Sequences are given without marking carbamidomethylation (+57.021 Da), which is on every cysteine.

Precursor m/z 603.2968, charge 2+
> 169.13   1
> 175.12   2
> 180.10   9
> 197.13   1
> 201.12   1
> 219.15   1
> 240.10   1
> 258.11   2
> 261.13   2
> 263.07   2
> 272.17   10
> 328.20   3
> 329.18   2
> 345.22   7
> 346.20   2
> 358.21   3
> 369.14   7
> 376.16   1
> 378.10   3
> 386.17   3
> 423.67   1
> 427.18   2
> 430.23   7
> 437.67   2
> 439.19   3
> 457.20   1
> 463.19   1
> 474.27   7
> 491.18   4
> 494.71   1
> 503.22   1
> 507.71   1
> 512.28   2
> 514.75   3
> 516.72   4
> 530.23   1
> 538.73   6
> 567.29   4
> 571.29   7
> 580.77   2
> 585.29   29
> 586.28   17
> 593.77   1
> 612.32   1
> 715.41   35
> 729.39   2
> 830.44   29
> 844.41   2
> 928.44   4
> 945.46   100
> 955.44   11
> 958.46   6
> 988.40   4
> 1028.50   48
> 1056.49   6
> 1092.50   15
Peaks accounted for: 358.21: y3 +NPK; 830.44: y7; 945.46: y8 +D; 1092.50: y9 +M[+15.9949]; 261.13: b2 +IM[+15.9949]; 376.16: b3 +D; 928.44: y8-NH3; 1028.50: y9-CH4SO; 197.13: b2-CH4SO; 491.18: internal M[+15.9949]DVE
Best candidate: IM[+15.9949]DVEIMNPK
Certainty: high, 85%
Alternatives: nothing close
Mods: oxidation on M2; Formula: C51H88N12O17S2; Matched intensity: 47%; Cleavages seen: 4 of 9; From protein: Uncharacterized protein (PPAR00522_LOCUS1181, A0A7S0UPY1); Neutral mass: 1204.579 Da; Residues whose order the peaks leave open: V4-M7, N8-K10

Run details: Material from Polytomella sp. SAG 198.80 was analysed. The study asks which metabolic pathways let the non-photosynthetic green alga Polytomella sp. assimilate butyrate, a volatile fatty acid found in dark fermentation effluents. Cells were grown on acetate or butyrate at 1 gC/L, sampled in exponential phase and compared by label-free quantitative proteomics, with three biological replicates per carbon source. Protease used: trypsin. The instrument in this experiment was Q Exactive HF.